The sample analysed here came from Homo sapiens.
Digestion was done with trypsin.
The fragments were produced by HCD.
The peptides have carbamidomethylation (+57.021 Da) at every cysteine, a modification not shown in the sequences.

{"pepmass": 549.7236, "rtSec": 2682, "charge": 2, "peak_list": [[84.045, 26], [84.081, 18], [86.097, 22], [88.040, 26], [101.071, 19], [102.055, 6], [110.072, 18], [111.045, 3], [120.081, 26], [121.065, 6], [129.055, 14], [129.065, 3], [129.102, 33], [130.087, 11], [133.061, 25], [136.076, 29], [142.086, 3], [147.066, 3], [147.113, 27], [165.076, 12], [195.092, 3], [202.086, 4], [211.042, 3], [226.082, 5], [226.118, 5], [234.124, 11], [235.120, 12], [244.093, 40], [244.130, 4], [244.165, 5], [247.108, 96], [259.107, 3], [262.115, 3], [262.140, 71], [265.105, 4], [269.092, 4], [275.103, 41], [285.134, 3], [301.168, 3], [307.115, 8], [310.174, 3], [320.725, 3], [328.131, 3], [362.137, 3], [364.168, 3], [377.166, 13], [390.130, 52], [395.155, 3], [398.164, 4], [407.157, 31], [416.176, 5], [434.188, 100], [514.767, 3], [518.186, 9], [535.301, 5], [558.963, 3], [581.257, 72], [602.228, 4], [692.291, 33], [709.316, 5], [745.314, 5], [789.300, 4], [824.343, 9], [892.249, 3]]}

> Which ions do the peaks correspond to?
147.113 = y_1 +K, 262.140 = y_2 +D, 377.166 = y_3 +D, 434.188 = y_4 +G, 581.257 = y_5 +F, 709.316 = y_6 +Q, 824.343 = y_7 +D, 275.103 = b_2 +(pyro)-QY, 390.130 = b_3 +D, 518.186 = b_4 +Q, 129.102 = y_1-H2O, 130.087 = y_1-NH3, 244.130 = y_2-H2O, 416.176 = y_4-H2O, 692.291 = y_6-NH3, 84.045 = a_1, 247.108 = a_2, 362.137 = a_3, 244.093 = internal DQ, 407.157 = internal YDQ, 84.081 = immonium K-NH3, 88.040 = immonium D, 101.071 = immonium Q, 120.081 = immonium F, 136.076 = immonium Y

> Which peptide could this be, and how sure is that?
(pyro)-QYDQFGDDK
Estimated probability: 99%

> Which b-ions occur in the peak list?
b2, b3 and b4.

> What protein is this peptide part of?
DnaJ homolog subfamily B member 12 (DNAJB12, Q9NXW2), residues 169 to 177.